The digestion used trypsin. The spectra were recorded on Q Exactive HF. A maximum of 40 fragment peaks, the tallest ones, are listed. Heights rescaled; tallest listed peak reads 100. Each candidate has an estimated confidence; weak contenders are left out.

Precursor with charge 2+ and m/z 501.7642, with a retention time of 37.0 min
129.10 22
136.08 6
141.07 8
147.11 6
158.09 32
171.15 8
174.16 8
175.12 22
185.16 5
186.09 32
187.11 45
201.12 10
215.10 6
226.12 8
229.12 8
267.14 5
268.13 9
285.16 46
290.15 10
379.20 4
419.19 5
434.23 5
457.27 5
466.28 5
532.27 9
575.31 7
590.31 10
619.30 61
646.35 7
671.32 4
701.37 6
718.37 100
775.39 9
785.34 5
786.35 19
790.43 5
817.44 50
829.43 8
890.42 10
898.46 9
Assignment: NAVVSIEDR (confidence 0.99)
Modifications: none
Chemical formula: C41H71N13O16
Calculated mass: 1001.5142 Da
Bond coverage: 7 of 8
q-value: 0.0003
Explained peaks: 158.09 (a2), 175.12 (y1), 186.09 (b2), 187.11 (int(VS)), 201.12 (int(SI)), 267.14 (b3-H2O), 268.13 (b3-NH3), 285.16 (b3), 290.15 (y2), 419.19 (y3), 532.27 (y4), 619.30 (y5), 718.37 (y6), 817.44 (y7)